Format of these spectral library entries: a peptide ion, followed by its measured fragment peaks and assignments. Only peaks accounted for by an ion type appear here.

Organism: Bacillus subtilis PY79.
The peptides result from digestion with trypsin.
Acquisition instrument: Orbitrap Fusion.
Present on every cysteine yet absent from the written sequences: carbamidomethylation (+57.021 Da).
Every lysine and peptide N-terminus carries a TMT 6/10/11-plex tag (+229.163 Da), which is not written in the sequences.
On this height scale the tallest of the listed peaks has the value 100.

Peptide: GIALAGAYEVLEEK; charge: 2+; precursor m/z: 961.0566
(136.076 14%) = immonium Y
(230.171 92%) = whole tag
(259.198 9%) = a1
(287.193 48%) = b1
(293.114 7%) = internal YE
(372.282 48%) = a2
(376.277 43%) = y1
(400.277 60%) = b2
(443.320 17%) = a3
(471.315 100%) = b3
(505.320 33%) = y2
(556.404 18%) = a4
(584.400 61%) = b4
(627.441 5%) = a5
(634.364 25%) = y3
(655.437 36%) = b5
(712.458 41%) = b6
(747.448 24%) = y4
(755.501 12%) = a7
(783.496 38%) = b7
(846.516 15%) = y5
(918.564 7%) = a8
(946.560 20%) = b8
(975.559 10%) = y6
(1075.602 38%) = b9
(1138.622 9%) = y7
(1174.670 10%) = b10
(1175.673 10%) = b10 13C
(1266.682 11%) = y9
(1337.719 12%) = y10
Confidence: very high